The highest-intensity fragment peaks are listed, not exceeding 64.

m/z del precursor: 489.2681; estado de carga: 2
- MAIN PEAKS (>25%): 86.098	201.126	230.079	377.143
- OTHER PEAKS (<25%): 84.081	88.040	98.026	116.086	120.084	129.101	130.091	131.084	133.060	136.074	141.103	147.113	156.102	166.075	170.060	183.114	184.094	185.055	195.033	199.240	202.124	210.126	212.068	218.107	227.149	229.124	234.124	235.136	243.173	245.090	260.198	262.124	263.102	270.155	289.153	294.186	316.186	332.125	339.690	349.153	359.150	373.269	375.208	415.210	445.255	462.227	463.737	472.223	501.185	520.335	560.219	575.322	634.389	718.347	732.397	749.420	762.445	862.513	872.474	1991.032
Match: DIDNFLLK 99%
Theoretical neutral mass: 976.5229 Da | Precursor mass error: -1.3 ppm | Bond coverage: 7 of 7 | From protein: Enolase (LOC552678, A0A7M7SRI2) | Taxon: Apis mellifera | Observed mass: 976.522 Da | Specificity: one end was not made by the enzyme | Residues the ladder does not order: none
Identified fragments: y1 (147.11); y2 (260.20); y3 (373.27); y4 (520.34); y5 (634.39); y6 (749.42); y6++ (375.21); y7 (862.51); b2 (229.12); b6 (718.35); y1-H2O (129.10); y1-NH3 (130.09); y2-NH3 (243.17); y6-NH3 (732.40); a1 (88.04); a2 (201.13); int. DN (230.08); int. NF-CO (234.12); int. NF (262.12); int. DNF (377.14); imm(K-NH3) (84.08); imm(L/I) (86.10); imm(F) (120.08)

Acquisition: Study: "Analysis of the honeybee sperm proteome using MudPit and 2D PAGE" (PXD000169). The origin of the sample is Apis mellifera. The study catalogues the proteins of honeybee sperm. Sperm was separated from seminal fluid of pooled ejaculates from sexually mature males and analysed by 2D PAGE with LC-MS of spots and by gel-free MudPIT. Proteins were proteolysed with trypsin.